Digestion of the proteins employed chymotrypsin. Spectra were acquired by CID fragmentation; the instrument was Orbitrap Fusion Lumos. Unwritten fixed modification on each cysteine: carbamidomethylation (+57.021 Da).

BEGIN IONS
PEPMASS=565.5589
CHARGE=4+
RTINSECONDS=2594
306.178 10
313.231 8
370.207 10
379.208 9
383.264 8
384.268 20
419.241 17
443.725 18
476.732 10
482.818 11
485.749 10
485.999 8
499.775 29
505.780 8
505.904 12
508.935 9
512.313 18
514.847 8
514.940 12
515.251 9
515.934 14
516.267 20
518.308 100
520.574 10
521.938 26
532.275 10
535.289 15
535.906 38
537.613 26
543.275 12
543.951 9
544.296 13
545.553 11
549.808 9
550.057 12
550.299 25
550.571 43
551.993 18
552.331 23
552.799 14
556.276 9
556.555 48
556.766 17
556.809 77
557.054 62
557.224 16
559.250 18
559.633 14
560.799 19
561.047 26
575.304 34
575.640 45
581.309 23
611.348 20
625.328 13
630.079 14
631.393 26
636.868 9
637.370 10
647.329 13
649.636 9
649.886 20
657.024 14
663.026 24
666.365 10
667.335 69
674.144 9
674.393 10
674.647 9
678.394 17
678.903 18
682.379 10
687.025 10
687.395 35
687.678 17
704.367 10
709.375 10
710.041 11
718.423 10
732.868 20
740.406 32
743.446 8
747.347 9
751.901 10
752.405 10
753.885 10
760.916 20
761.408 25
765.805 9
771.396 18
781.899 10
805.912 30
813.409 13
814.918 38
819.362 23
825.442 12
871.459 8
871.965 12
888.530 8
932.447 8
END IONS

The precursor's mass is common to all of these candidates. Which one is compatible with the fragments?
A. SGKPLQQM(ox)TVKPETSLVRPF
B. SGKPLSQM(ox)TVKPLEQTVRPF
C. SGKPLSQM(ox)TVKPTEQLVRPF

A = SGKPLQQM(ox)TVKPETSLVRPF. Matched b and y ions stand at 18 for A, 7 for B and 9 for C.

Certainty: 0.99
Interpreted peaks: 419.24 = y3 +RPF | 518.31 = y4 +V | 631.39 = y5 +L | 718.42 = y6 +S | 636.87 = y11++ | 687.40 = y12++ +T | 760.92 = y13++ +M(ox) | 550.30 = y14+++ +Q | 663.03 = y17+++ +PLQ | 370.21 = b4 | 611.35 = b6 +LQ | 306.18 = b6++ | 443.73 = b8++ +QM(ox) | 771.40 = b14++ | 814.92 = b15++ +S | 871.46 = b16++ +L | 581.31 = b16+++ | 666.37 = b18+++ +VR | 751.90 = y13-H2O++ | 805.91 = b15-H2O++ | 637.37 = y11++ M+1 | 752.41 = y13-H2O++ M+1 | 871.97 = b16++ M+1